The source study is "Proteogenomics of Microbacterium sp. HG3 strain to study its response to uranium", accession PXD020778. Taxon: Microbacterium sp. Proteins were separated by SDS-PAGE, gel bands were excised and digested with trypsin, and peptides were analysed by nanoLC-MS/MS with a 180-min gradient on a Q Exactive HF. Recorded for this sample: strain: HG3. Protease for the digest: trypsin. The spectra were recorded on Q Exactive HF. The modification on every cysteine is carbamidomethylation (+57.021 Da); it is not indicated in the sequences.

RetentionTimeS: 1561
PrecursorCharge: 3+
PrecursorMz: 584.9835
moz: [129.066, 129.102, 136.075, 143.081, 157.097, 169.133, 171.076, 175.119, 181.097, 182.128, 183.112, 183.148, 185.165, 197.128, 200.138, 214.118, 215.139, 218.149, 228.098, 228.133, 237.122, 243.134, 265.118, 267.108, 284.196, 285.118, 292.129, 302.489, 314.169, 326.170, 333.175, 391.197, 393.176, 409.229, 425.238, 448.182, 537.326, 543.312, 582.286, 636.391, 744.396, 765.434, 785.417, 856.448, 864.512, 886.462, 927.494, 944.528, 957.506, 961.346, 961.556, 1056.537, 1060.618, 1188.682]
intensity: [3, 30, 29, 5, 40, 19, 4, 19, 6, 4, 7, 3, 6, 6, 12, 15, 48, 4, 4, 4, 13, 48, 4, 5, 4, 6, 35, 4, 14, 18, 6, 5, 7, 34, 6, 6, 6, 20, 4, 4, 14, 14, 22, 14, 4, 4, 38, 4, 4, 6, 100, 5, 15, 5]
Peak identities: 129.10 -> a2; 136.08 -> imm. Y; 157.10 -> b2; 169.13 -> int. VP-CO; 175.12 -> y1; 197.13 -> int. VP; 200.14 -> int. QV-CO; 214.12 -> b3; 228.13 -> int. QV; 237.12 -> int. TY-CO; 265.12 -> int. TY; 292.13 -> int. YQ; 326.17 -> int. PVE; 391.20 -> int. YQV; 393.18 -> int. TYQ; 409.23 -> y3; 425.24 -> int. VPVE; 537.33 -> y4; 636.39 -> y5; 765.43 -> y6; 864.51 -> y7; 944.53 -> y8-NH3; 961.56 -> y8; 1060.62 -> y9; 1188.68 -> y10
Best match: VGGSTYQVPVEVKPHR
Confidence: 99%
Alternative assignments: none in contention
Modified residues: none
Calculated mass: 1751.9319 Da
Cleavages seen: 11 of 15
Observed mass: 1751.929 Da
Order taken from the database: V1-G2, S4-Y6, P14-H15